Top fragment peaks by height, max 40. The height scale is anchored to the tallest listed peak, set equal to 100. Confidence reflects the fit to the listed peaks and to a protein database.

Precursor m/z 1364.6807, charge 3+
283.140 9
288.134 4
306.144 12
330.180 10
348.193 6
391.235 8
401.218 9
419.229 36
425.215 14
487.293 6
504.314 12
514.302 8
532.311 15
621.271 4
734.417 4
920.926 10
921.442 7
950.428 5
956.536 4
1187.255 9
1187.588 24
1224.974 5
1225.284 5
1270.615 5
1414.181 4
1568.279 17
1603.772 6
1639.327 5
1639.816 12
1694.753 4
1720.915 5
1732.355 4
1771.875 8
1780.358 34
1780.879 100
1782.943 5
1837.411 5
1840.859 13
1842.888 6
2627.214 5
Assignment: LSFALPGQ[+0.9840]AAPIVTVALAGGEDATPPMHLDTVTLDTDEEK
P(correct): 80%
Other candidates: none found
Peak annotations: 621.271: y5, 950.428: y8, 1840.859: y16, 920.926: y16 2+, 1568.279: y30 2+, 1603.772: y31 2+, 1639.327: y32 2+, 1732.355: y34 2+, 1780.879: y35 2+, 1837.411: y36 2+, 348.193: b3, 419.229: b4, 532.311: b5, 1771.875: y35-H2O 2+, 330.180: b3-H2O, 401.218: b4-H2O, 514.302: b5-H2O, 391.235: a4, 504.314: a5, 288.134: internal-SFA-H2O, 306.144: internal-SFA, 1639.816: y32 2+ 13C

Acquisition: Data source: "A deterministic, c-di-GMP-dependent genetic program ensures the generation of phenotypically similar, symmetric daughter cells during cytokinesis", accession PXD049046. Sample: Myxococcus xanthus. Sample conditions: material: cells; treatment: biotin 100 µM and cephalexin 35 µg/ml; time: 4 h; medium: 1% CTT liquid medium; extract: streptavidin enrichment of biotinylated proteins, on-bead tryptic digest. Proteolytic enzyme: trypsin. MS instrument: Orbitrap Exploris 480 | fragmentation: HCD.